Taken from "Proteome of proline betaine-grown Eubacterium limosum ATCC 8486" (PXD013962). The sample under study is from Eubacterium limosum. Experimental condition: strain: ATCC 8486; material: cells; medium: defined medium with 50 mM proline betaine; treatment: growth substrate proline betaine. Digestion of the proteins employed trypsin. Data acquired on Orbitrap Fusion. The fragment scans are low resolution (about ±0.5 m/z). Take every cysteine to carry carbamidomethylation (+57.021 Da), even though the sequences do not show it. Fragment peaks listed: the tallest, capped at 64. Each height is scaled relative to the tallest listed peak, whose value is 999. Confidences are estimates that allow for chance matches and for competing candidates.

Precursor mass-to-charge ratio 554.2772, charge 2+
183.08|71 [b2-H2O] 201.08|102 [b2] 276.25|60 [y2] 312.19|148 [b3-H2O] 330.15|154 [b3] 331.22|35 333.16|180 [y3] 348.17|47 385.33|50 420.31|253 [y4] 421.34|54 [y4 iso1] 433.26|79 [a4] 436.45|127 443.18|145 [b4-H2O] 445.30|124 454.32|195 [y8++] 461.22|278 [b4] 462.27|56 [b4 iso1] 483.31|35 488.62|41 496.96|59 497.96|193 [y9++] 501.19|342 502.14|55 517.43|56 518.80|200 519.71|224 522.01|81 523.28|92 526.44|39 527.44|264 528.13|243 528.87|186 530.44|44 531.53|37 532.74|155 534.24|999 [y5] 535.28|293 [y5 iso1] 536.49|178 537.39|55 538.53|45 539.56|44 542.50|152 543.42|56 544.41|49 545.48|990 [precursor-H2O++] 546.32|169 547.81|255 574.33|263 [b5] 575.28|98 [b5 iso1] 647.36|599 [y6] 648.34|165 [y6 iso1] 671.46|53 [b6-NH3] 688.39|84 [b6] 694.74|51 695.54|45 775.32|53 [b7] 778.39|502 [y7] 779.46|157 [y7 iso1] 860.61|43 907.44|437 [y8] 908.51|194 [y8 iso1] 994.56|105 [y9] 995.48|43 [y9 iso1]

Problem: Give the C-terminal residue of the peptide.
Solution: That is arginine (R).

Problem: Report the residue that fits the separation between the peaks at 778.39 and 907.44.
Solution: A gap of 129.05 fits glutamate (E), residue mass 129.04.

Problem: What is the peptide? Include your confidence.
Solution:
- LSEMINSGTR (secure, 99%)

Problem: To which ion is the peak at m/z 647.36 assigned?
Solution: That peak, m/z 647.36, is y6: the last 6 residues (INSGTR), charge 1+.